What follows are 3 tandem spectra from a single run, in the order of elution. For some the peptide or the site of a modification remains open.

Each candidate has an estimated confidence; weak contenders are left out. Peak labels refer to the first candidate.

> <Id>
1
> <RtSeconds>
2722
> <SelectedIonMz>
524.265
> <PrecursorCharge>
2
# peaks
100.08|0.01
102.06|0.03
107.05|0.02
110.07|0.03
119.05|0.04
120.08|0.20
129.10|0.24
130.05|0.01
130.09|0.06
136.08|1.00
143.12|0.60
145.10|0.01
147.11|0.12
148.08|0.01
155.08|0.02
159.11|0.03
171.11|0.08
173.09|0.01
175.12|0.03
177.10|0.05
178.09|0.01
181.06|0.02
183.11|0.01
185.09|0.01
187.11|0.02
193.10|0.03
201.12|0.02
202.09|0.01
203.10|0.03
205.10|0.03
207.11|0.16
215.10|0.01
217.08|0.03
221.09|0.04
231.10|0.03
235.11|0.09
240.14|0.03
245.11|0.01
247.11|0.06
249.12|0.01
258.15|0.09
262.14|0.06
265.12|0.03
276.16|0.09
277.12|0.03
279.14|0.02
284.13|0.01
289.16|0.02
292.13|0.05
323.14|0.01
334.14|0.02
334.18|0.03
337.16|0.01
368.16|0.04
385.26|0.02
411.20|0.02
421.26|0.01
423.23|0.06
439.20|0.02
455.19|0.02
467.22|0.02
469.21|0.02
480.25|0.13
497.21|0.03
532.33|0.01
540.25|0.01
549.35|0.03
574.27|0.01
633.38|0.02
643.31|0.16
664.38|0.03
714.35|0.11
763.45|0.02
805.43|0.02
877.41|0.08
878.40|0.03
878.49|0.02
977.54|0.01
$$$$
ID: none found

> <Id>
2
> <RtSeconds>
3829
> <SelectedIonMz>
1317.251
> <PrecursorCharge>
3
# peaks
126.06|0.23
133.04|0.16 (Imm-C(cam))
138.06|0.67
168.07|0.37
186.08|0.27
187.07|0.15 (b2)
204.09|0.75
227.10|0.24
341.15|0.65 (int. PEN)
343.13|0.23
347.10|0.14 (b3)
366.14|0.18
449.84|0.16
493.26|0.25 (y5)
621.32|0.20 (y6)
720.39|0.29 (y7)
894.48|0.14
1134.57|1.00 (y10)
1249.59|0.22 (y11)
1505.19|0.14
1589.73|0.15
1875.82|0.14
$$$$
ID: ADC(+57.02)SPENPAPGDERGLDATEAGEDFVDPWMVQTSSAK
Assignment confidence: low

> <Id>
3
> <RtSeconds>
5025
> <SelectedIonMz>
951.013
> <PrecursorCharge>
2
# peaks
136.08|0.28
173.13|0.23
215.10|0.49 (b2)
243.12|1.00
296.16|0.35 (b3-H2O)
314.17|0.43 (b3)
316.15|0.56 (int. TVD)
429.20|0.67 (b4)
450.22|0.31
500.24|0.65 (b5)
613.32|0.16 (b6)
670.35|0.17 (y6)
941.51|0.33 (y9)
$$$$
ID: (+42.01)-ATVDALSLFTGLGLSEHK
Assignment confidence: high
PTMs: acetylation on the N-terminus; Chemical formula: C85H137N21O28; Calculated mass: 1899.9942 Da; Protein match: Glutamine--tRNA ligase (QARS1, F6WN90); Position in protein: 2-19; Taxon: Equus caballus

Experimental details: The sample under study is from Equus caballus. Proteolysis was carried out with trypsin. Acquisition instrument: Q Exactive.